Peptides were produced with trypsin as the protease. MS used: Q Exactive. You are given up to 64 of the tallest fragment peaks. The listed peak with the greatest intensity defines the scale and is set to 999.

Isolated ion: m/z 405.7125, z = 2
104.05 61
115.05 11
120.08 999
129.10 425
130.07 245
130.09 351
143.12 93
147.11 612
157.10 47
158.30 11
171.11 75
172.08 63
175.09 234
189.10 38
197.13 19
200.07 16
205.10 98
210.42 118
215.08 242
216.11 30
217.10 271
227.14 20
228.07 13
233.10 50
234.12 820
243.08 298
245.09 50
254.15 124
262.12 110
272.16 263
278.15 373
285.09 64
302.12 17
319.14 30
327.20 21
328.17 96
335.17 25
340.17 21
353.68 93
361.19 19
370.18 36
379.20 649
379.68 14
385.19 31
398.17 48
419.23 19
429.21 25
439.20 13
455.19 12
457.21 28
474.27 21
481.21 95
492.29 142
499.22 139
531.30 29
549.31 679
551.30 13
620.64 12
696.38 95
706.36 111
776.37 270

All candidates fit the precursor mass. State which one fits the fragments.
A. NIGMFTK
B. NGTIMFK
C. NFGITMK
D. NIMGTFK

NFGITMK, candidate C. b and y ions matched: 2 for A, 2 for B, 8 for C and 2 for D.

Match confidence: confident, 99%
Fragment ions: 104.05 [imm. M], 120.08 [imm. F], 129.10 [y1-H2O], 130.09 [y1-NH3], 143.12 [internal GI-CO], 147.11 [y1], 171.11 [internal GI], 205.10 [internal TM-CO], 233.10 [internal TM], 234.12 [a2], 245.09 [b2-NH3], 254.15 [internal GIT-H2O], 262.12 [b2], 272.16 [internal GIT], 278.15 [y2], 302.12 [b3-NH3], 319.14 [b3], 361.19 [y3-H2O], 379.20 [y3], 419.23 [internal FGIT], 474.27 [y4-H2O], 492.29 [y4], 531.30 [y5-H2O], 549.31 [y5], 696.38 [y6]